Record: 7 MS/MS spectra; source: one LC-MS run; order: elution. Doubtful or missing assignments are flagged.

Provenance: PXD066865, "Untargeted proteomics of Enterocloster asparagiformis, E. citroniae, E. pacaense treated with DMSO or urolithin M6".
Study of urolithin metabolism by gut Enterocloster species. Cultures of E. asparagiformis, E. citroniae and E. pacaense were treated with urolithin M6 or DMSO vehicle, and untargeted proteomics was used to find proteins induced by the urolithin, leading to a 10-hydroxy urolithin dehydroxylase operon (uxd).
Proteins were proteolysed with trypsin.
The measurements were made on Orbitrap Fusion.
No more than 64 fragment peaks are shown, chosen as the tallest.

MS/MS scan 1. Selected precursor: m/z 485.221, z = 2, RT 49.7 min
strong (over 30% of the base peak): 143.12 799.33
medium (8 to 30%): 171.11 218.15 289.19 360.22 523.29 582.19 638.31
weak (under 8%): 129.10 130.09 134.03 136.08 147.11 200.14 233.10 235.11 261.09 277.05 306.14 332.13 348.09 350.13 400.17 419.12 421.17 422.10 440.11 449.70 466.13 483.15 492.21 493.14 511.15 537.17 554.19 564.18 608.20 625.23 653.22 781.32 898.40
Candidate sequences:
- AVC[+58.0055]DYAAAK - 0.90
Measured neutral mass: 968.427 Da
Fragment matches:
ion	m/z
y1-H2O	129.10
y1-NH3	130.09
immonium Y	136.08
a2	143.12
y1	147.11
b2	171.11
y2-H2O	200.14
y2	218.15
VC[+58.0055]-CO internal	233.10
YA internal	235.11
VC[+58.0055] internal	261.09
C[+58.0055]D internal	277.05
y3	289.19
YAA internal	306.14
b3	332.13
DYA internal	350.13
y4	360.22
y7++	400.17
DYAA internal	421.17
C[+58.0055]DY internal	440.11
y8++	449.70
C[+58.0055]DYA internal	511.15
y5	523.29
y6	638.31
y7-H2O	781.32
y7	799.33
y8	898.40

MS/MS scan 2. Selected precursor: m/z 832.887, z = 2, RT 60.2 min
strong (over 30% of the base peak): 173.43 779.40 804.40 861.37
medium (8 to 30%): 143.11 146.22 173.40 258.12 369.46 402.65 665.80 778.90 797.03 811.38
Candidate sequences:
- SREFEPDGPNYTPR - 0.60
- something unlisted - 0.40
Measured neutral mass: 1663.759 Da
Fragment matches:
ion	m/z
y7	804.40
b7	861.37

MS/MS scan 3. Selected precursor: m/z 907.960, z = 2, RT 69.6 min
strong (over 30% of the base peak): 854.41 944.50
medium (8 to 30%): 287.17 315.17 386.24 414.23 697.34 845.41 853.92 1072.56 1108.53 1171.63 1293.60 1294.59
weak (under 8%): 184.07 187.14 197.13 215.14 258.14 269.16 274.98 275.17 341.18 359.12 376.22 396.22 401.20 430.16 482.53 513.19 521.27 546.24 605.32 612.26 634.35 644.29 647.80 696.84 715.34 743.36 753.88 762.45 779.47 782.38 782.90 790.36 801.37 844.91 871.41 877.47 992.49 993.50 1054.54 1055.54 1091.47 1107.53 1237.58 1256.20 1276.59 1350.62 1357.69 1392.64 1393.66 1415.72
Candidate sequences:
- ITADGGEVQPEITQASAK - 0.90
Explained intensity: 28% | Measured neutral mass: 1813.905 Da
Fragment matches:
ion	m/z
a2	187.14
b2-H2O	197.13
b2	215.14
y3-H2O	287.17
DGGE internal	359.12
y4	376.22
b4	401.20
ITQA internal	414.23
y6	605.32
b7	644.29
b8	743.36
b9	871.41
y9	944.50
y10-H2O	1054.54
y10-NH3	1055.54
y10	1072.56
y11	1171.63
y13	1357.69

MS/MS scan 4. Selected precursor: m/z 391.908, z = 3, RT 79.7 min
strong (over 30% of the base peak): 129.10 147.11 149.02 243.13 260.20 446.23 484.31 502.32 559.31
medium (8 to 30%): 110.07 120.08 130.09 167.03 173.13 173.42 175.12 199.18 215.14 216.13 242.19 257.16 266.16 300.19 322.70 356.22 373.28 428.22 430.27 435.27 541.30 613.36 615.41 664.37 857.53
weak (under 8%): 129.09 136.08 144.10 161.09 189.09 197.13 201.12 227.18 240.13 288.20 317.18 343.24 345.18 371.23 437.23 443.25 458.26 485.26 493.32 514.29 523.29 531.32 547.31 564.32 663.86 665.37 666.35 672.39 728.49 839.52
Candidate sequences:
- TSKEILEIIK - 0.99
Explained intensity: 61% | Measured neutral mass: 1172.702 Da
Fragment matches:
ion	m/z
y1-H2O	129.10
y1-NH3	130.09
y1	147.11
a2	161.09
b2	189.09
IL-CO internal	199.18
EI-CO internal	215.14
SK internal	216.13
IL internal	227.18
y2-H2O	242.19
EI internal	243.13
y2	260.20
b3	317.18
SKE internal	345.18
EIL internal	356.22
KEI internal	371.23
y3	373.28
b4-H2O	428.22
b4	446.23
SKEI internal	458.26
y4-H2O	484.31
EILE internal	485.26
y8++	493.32
y4	502.32
a5	531.32
b5-H2O	541.30
b5	559.31
y5	615.41
b6	672.39
y6	728.49
y7-H2O	839.52
y7	857.53

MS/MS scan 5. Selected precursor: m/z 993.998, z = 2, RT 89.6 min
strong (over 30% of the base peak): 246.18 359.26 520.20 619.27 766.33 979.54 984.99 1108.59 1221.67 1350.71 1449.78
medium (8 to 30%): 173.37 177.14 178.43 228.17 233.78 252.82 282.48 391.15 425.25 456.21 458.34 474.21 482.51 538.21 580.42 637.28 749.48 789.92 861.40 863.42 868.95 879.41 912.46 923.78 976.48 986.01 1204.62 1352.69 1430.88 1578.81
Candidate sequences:
- YSGTEVEIEDDKYVIVK - 0.99
Explained intensity: 70% | Measured neutral mass: 1985.981 Da
Fragment matches:
ion	m/z
y2-H2O	228.17
y2	246.18
y3	359.26
y4	458.34
b5-H2O	520.20
b5	538.21
b6-H2O	619.27
b6	637.28
y6	749.48
b7	766.33
y13++	789.92
b8-H2O	861.40
y15++	868.95
b8	879.41
y16++	912.46
y8	979.54
p-H2O++	984.99
y9	1108.59
y10	1221.67
y11	1350.71
y12	1449.78
y13	1578.81

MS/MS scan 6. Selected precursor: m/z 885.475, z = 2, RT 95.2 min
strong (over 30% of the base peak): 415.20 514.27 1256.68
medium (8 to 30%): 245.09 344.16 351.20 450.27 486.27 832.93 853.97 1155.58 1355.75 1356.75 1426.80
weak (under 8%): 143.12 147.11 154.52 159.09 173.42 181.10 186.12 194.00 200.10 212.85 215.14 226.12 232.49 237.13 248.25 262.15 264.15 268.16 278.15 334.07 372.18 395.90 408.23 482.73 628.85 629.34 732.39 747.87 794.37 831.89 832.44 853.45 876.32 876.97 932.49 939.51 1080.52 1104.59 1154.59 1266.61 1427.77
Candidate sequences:
- M[+15.9949]PVAVPAGVTVTIAEGNK - 0.90
Explained intensity: 64% | Measured neutral mass: 1768.935 Da
Fragment matches:
ion	m/z
y1	147.11
b2-CH4SO	181.10
PAG internal	226.12
b2	245.09
PVA internal	268.16
b3	344.16
b4-CH4SO	351.20
b4	415.20
b5-CH4SO	450.27
a5	486.27
b5	514.27
y13++	628.85
y7	732.39
p-NH3++	876.97
y9	932.49
y13	1256.68
y14	1355.75
y14 iso1	1356.75
y15	1426.80

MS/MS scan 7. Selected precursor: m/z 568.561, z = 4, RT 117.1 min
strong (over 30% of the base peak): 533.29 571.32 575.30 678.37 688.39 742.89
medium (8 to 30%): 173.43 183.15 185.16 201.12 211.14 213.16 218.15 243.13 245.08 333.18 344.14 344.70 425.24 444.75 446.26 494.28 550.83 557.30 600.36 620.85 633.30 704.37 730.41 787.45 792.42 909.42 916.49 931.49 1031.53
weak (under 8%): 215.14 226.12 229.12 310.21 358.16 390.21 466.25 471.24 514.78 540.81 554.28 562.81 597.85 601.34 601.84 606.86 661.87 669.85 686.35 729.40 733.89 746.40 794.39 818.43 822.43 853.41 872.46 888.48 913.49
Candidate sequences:
- NKFQDGKLPLVDEVIELDAK - 0.99
Explained intensity: 73% | Measured neutral mass: 2270.215 Da
Fragment matches:
ion	m/z
LP-CO internal	183.15
LV-CO internal	185.16
y2-NH3	201.12
LP internal	211.14
LV internal	213.16
IE-CO internal	215.14
y2	218.15
b2-NH3	226.12
EV internal	229.12
IE internal	243.13
DE internal	245.08
PLV internal	310.21
y3	333.18
VDE internal	344.14
y6++	344.70
ELD internal	358.16
b3	390.21
PLVD internal	425.24
y4	446.26
b8++	466.25
EVIE internal	471.24
b9++	514.78
PLVDE internal	554.28
b10-NH3++	562.81
b10++	571.32
y5	575.30
b11++	620.85
b5	633.30
y12-H2O++	661.87
b12-NH3++	669.85
b12++	678.37
y6	688.39
b13-H2O++	733.89
b13++	742.89
y7	787.45
b14++	792.42
b16++	913.49
y8	916.49
b8	931.49
y9	1031.53